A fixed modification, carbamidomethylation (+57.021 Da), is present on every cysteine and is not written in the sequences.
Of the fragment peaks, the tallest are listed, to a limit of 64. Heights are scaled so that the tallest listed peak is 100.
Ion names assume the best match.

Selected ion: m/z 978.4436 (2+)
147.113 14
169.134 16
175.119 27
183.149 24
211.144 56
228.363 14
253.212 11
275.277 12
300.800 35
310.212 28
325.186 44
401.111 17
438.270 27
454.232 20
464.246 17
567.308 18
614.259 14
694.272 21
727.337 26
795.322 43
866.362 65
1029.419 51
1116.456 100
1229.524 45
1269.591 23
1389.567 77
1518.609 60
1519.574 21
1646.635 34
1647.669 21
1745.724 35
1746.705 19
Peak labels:
  1116.456 y9
  1389.567 y11
  866.362 y7
  1518.609 y12
  211.144 b2
  1029.419 y8
  1229.524 y10
  325.186 int. PVQ
  795.322 y6
  1745.724 y14
  310.212 b3
  438.270 b4
  175.119 y1
  727.337 b6
  183.149 a2
  694.272 y5
  567.308 b5
  614.259 int. PVQEC
First choice: LPVQECLSYATCAQCR (99%)
Modifications: only the fixed ones; Formula: C80H130N24O27S3; Theoretical neutral mass: 1954.8699 Da; Cleavages seen: 11 of 15; Protein: Plexin-B2 (Plxnb2, A6K7K6); Position in protein: 466-481; Protein's organism: Rattus norvegicus; Neutral mass: 1954.873 Da; Order taken from the database: L1-P2, C12-C15

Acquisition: The sample under study is from Rattus norvegicus. Digest: trypsin. Fragmentation was carried out by HCD, with Q Exactive as the instrument.